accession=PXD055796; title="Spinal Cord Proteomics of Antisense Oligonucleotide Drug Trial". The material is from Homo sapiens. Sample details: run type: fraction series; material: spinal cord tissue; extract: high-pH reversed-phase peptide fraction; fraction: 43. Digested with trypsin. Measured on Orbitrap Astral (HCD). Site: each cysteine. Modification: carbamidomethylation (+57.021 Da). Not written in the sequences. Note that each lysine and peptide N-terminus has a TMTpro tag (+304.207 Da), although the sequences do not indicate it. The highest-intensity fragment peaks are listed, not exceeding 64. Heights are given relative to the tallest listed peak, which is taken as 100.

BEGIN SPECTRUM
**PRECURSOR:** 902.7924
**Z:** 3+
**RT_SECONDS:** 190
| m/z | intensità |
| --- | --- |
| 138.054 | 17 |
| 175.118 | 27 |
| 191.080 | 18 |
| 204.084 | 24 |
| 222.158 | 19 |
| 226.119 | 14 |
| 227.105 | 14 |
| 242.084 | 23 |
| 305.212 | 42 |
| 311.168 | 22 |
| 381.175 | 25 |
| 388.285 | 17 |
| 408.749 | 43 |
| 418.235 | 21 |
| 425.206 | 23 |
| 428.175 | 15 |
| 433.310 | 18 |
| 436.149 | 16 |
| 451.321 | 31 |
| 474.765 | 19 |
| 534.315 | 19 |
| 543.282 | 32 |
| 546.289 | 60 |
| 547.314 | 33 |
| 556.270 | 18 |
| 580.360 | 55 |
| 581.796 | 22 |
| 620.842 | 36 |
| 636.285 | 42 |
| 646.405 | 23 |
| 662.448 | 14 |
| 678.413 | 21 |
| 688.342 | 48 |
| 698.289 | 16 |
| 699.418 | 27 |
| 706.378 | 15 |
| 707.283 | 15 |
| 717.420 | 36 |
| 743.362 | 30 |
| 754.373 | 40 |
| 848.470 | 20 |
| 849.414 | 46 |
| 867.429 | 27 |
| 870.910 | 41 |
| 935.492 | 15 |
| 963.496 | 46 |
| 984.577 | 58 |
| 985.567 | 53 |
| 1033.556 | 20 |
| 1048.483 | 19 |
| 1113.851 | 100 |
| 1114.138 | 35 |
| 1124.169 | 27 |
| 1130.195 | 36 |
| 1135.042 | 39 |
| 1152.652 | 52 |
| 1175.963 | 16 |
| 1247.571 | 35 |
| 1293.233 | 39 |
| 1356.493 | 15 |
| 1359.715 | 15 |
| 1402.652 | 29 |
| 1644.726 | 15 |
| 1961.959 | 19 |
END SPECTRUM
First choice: GETEELQANACTNPAVHEK
Match confidence: 0.90
Error: -0.8 ppm | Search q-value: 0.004 | Protein: Ubiquinone biosynthesis O-methyltransferase, mitochondrial (COQ3, Q9NZJ6) | Order not fixed by the main ion series: G1-L6, Q7-A10, C11-N13, P14-A15
Fragment ions: {"451.321": "y1", "580.360": "y2", "717.420": "y3", "408.749": "y4 2+", "984.577": "y6", "1359.715": "y9", "963.496": "b6", "433.310": "y1-H2O", "699.418": "y3-H2O", "305.212": "whole tag"}